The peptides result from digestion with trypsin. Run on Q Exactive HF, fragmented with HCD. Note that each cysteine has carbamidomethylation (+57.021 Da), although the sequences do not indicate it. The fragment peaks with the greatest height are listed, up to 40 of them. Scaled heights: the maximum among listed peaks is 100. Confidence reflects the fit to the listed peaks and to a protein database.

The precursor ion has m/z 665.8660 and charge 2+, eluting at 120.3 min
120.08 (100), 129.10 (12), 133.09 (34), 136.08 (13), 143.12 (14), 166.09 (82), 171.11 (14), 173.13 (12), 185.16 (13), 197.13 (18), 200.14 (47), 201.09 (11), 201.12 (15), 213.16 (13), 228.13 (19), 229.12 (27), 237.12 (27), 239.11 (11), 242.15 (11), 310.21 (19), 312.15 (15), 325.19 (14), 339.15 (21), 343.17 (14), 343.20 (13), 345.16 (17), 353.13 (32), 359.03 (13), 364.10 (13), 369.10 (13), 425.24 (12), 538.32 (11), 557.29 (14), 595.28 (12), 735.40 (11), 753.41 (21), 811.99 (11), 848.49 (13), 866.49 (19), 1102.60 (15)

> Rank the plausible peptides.
* AGLTVDPVIVEAF 99%

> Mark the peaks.
m/z 120.08: immonium F
m/z 166.09: y1
m/z 237.12: y2
m/z 753.41: b8
m/z 310.21: internal PVI
m/z 866.49: b9
m/z 312.15: internal VDP
m/z 557.29: b6
m/z 325.19: b4-H2O
m/z 343.20: b4
m/z 848.49: b9-H2O
m/z 425.24: internal DPVI
m/z 242.15: b3
m/z 735.40: b8-H2O
m/z 538.32: internal PVIVE